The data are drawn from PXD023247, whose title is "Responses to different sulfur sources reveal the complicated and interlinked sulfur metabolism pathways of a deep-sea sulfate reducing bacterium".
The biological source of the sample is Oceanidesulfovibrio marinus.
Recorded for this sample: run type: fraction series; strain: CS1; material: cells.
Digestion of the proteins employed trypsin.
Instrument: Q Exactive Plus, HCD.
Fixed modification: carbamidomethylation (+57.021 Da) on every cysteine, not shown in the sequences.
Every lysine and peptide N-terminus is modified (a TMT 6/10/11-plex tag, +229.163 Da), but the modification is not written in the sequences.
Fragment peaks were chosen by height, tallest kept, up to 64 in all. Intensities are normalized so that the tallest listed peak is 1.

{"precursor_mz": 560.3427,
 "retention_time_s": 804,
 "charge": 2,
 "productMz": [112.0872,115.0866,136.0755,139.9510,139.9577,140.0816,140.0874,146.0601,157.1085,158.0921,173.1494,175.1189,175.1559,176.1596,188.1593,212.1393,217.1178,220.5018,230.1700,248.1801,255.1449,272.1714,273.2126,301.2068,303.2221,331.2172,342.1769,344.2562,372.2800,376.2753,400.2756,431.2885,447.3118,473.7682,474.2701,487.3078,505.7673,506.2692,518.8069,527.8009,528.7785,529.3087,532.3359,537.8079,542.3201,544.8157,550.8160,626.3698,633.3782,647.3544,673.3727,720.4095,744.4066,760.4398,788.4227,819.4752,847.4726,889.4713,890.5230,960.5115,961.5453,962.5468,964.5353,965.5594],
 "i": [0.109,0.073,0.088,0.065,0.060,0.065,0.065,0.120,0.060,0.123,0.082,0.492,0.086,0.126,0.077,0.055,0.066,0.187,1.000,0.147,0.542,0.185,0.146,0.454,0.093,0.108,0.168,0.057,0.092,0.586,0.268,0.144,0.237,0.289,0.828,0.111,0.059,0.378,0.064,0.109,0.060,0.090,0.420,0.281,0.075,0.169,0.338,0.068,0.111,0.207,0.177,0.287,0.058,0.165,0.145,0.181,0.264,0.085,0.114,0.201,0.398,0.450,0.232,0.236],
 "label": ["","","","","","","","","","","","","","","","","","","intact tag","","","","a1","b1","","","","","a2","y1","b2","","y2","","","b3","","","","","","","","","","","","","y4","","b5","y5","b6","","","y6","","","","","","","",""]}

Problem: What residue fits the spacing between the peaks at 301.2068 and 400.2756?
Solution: The interval measures 99.0688 and matches valine (V), residue mass 99.0684.

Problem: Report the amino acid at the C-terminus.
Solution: Lysine (K).

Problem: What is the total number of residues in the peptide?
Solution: It contains 7 residues.

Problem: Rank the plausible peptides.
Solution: AVSGEAK
P(correct): 95%

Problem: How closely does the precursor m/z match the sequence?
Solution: Taking 560.3423 as the calculated m/z, the error equals +0.7 ppm.